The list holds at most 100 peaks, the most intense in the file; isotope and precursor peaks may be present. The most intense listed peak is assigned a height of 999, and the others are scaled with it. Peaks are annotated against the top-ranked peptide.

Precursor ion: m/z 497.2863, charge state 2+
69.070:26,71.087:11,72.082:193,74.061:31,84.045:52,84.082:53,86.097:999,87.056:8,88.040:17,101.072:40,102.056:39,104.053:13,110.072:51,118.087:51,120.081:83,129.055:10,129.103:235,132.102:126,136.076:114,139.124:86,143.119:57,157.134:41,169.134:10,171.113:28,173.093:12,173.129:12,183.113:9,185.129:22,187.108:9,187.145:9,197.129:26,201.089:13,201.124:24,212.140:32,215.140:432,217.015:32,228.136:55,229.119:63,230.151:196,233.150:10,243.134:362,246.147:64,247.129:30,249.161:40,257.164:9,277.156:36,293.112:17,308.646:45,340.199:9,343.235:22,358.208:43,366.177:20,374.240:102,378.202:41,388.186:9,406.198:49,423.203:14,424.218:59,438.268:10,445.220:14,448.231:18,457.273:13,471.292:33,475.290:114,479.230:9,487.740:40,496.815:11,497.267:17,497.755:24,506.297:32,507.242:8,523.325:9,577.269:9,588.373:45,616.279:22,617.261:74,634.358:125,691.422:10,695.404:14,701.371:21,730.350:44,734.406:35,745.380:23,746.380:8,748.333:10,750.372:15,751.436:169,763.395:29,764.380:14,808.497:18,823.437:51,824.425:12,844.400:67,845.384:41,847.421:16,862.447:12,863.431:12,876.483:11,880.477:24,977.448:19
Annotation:
  72.08 immonium V
  74.06 immonium T
  84.05 immonium E-H2O
  84.08 immonium K-NH3
  86.10 immonium L/I
  101.07 immonium Q
  102.06 immonium E
  118.09 y1
  136.08 immonium Y
  212.14 TK-H2O internal
  215.14 a2
  228.14 y2-H2O
  229.12 y2-NH3
  230.15 TK internal
  243.13 b2
  246.15 y2
  249.16 YL-CO internal
  277.16 YL internal
  293.11 EY internal
  340.20 TKQ-H2O internal
  343.24 LTK internal
  358.21 TKQ internal
  374.24 y3
  378.20 a3
  388.19 b3-H2O
  406.20 b3
  457.27 y4-H2O
  471.29 LTKQ internal
  475.29 y4
  506.30 YLTK internal
  507.24 EYLT internal
  588.37 y5
  734.41 y6-NH3
  751.44 y6
  876.48 b7
  880.48 y7
Top hit: IEYLTKQV
Confidence in the match: high
Modified residues: none; Formula: C46H76N10O14; Theoretical neutral mass: 992.5542 Da; Backbone bonds with an ion: 7 of 7; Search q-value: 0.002; Protein: Cerebellar degeneration-related protein 2 (CDR2, Q01850); Location: 63-70; Organism: Homo sapiens; Order taken from the database: none

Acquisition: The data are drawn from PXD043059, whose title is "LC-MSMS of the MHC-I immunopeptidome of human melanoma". The sample originates from Homo sapiens. Recorded for this sample: extract: MHC class I immunoprecipitated peptides. No digest: the peptides were measured without adding a protease. MS instrument: orbitrap.